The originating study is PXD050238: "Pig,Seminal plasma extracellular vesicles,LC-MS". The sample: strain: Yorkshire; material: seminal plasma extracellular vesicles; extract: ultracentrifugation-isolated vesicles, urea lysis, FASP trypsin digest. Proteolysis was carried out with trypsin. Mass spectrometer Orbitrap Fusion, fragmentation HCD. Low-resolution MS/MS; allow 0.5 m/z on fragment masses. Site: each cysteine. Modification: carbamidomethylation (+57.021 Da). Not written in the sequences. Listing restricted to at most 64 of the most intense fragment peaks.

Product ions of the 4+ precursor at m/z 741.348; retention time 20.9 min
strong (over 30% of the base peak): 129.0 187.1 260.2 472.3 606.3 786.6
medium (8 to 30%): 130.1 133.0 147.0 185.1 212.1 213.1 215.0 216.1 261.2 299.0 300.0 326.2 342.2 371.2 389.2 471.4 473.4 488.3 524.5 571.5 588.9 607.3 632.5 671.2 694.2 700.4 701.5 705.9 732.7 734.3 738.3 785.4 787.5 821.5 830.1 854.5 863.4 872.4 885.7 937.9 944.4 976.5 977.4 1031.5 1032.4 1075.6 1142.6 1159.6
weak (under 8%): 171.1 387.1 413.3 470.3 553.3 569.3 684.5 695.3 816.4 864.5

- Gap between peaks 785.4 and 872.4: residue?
  The observed gap, 87.0, agrees with the residue mass of serine (S), 87.0.

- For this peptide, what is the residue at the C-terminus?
  K, lysine.

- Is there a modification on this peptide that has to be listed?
  No reportable modification.

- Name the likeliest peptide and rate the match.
  1. DVKPEDTSCGSQSPSDLQSQDTKPDLK, probability 99%

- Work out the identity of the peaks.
  y1-H2O at 129.0 | y4 at 472.3 | y2 at 260.2 | y14++ at 786.6 | a2 at 187.1 | y15++ at 830.1 | y9 at 1031.5 | y1 at 147.0 | y6 at 701.5 | b8 at 872.4 | b8-H2O at 854.5 | y4 M+1 at 473.4 | y10 at 1159.6 | b2 at 215.0 | y10-NH3 at 1142.6 | b7 at 785.4 | b3-NH3 at 326.2 | b11++ at 588.9 | y7 at 816.4 | b5 at 569.3

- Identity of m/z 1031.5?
  Peak m/z 1031.5 -> y9: the last 9 residues (SQDTKPDLK), charge 1+.

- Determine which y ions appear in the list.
  y1, y2, y4, y6, y7, y9, y10, y14 and y15.